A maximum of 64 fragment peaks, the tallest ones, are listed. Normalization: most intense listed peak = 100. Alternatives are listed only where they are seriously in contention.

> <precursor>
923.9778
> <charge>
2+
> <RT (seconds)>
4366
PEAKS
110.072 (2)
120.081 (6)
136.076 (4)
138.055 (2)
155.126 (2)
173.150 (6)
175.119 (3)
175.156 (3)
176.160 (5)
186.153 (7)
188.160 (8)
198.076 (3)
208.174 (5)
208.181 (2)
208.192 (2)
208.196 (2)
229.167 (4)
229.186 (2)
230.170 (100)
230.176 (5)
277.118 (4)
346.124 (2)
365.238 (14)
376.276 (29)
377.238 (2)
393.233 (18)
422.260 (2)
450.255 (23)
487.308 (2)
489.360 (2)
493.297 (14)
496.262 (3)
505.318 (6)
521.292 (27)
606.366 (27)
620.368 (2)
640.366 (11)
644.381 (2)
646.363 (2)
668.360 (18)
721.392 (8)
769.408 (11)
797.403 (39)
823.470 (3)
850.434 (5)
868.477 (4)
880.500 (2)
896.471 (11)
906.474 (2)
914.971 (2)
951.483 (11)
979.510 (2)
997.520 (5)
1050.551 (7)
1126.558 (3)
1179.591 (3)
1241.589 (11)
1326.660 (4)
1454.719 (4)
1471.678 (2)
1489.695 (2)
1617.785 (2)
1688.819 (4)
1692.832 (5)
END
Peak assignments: 120.081 is imm F, 136.076 is imm Y, 230.170 is cleaved tag, 277.118 is internal-FE, 346.124 is internal-TED, 365.238 is a1, 376.276 is y1, 393.233 is b1, 422.260 is a2, 450.255 is b2, 487.308 is y2-18, 493.297 is a3, 505.318 is y2, 521.292 is b3, 606.366 is y3, 640.366 is a4, 668.360 is b4, 721.392 is y4, 769.408 is a5, 797.403 is b5, 850.434 is y5, 868.477 is a6, 896.471 is b6, 914.971 is precursor-18^2, 951.483 is y6, 979.510 is b7-18, 997.520 is b7, 1050.551 is y7, 1126.558 is b8, 1179.591 is y8, 1241.589 is b9, 1326.660 is y9, 1454.719 is y11, 1471.678 is b11
Shortlist:
1. (+229.16)-YGAFEVTEDTEK(+229.16) (99%)
PTMs: a TMT 6/10/11-plex tag on the N-terminus and a TMT 6/10/11-plex tag on K12; Elemental formula: C77[13C]8H129N15[15N]2O28; Calculated monoisotopic mass: 1845.9402 Da; Precursor mass error: +0.5 ppm; Precursor neutral mass: 1845.941 Da; Residues the ladder does not order: none

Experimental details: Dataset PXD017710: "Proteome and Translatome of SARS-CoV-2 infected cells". Sample species: Homo sapiens. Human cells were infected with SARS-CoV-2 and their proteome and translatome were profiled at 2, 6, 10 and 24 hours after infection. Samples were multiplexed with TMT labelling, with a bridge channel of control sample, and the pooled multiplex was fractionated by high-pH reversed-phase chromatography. Conditions of this sample: run type: fraction series; material: cells; fraction: 2. Digestion protease: trypsin. The instrument was Q Exactive HF, and the fragmentation method was HCD.